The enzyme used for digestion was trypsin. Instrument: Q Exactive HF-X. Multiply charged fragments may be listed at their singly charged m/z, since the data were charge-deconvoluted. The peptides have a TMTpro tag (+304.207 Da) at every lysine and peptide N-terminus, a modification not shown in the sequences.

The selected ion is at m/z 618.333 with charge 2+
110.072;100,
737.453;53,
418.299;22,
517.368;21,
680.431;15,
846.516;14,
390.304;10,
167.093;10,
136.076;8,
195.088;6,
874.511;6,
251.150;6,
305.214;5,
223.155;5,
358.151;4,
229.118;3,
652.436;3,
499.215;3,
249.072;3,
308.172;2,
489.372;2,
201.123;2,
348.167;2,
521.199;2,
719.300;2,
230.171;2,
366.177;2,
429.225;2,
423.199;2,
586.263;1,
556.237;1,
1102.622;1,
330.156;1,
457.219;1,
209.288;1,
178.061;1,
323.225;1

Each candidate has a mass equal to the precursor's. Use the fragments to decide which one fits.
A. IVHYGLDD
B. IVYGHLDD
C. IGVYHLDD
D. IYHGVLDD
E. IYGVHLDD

The answer is B. Matched b and y ions by option: 6 for A, 10 for B, 6 for C, 4 for D and 6 for E.

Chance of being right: 99%
Identified fragments:
m/z 110.07: imm H
m/z 136.08: imm Y
m/z 167.09: internal-GH-CO
m/z 195.09: internal-GH
m/z 201.12: internal-LD-CO
m/z 223.16: internal-HL-CO
m/z 229.12: internal-LD
m/z 249.07: y2
m/z 251.15: internal-HL
m/z 305.21: whole tag
m/z 308.17: internal-GHL
m/z 358.15: internal-YGH
m/z 366.18: internal-HLD
m/z 390.30: a1
m/z 418.30: b1
m/z 423.20: internal-GHLD
m/z 457.22: internal-VYGH
m/z 489.37: a2
m/z 499.22: y4
m/z 517.37: b2
m/z 556.24: y5
m/z 652.44: a3
m/z 680.43: b3
m/z 719.30: y6
m/z 737.45: b4
m/z 846.52: a5
m/z 874.51: b5
m/z 1102.62: b7